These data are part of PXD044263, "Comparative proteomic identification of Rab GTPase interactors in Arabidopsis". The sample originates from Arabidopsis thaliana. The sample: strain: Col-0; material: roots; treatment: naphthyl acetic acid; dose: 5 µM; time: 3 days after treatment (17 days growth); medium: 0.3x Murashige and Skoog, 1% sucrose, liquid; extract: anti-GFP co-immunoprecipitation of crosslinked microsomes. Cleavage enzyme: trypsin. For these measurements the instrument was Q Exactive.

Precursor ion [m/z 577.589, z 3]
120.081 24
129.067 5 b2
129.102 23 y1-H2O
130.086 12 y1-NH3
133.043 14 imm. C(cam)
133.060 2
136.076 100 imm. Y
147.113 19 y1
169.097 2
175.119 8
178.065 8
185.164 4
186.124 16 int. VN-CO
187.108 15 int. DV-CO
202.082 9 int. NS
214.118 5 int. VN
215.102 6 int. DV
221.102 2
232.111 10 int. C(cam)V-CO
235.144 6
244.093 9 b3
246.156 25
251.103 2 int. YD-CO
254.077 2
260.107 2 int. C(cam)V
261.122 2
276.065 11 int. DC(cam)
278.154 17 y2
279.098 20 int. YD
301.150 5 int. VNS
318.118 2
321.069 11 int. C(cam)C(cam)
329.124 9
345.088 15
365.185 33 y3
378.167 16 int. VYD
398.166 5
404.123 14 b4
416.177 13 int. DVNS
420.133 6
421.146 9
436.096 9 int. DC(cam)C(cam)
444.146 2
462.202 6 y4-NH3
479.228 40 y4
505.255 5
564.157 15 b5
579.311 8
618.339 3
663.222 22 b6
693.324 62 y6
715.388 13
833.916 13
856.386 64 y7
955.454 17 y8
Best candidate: GADC(cam)C(cam)VLVYDVNSMK (99%)
Modifications: carbamidomethylation on C4 and carbamidomethylation on C5 | Formula: C71H115N19O25S3 | Calculated mass: 1729.7474 Da | Species: Arabidopsis thaliana | Neutral mass: 1729.745 Da | Residues the ladder does not order: G1-A2, D10-V11